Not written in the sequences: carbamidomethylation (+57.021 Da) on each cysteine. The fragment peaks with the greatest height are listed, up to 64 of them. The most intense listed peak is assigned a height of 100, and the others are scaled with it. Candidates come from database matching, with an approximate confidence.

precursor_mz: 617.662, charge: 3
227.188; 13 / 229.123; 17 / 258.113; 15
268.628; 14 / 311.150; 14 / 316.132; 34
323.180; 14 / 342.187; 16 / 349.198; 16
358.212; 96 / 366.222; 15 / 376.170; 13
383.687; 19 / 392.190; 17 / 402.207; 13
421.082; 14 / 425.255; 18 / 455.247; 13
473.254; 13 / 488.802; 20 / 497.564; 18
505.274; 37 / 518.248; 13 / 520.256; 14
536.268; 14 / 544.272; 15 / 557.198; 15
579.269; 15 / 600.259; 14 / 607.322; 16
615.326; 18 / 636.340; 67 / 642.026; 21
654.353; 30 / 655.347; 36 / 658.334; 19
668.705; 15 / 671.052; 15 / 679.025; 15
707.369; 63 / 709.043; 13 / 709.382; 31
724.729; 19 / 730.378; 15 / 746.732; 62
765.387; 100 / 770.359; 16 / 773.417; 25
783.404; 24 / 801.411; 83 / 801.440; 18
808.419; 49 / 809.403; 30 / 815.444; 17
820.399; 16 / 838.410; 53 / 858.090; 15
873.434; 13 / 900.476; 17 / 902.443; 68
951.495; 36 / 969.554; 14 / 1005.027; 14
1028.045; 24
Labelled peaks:
y3: 358.212
y4: 505.274
y6: 707.369
y7: 838.410
y8: 951.495
b8: 801.411
b9: 900.476
y7-18: 820.399
b7-18: 636.340
b8-18: 783.404
a8: 773.417
Peptide candidates:
#1 PALAATEFVLMTTFPNK	good, 90%
Mods: none
Calculated monoisotopic mass: 1849.9648 Da
Cleavages seen: 6 of 16
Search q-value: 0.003

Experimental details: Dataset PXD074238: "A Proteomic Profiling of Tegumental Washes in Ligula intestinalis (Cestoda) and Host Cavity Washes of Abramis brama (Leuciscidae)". Recorded for this sample: extract: PBS wash with protease inhibitors. Protein cleavage by trypsin. Analysis was carried out on timsTOF Pro.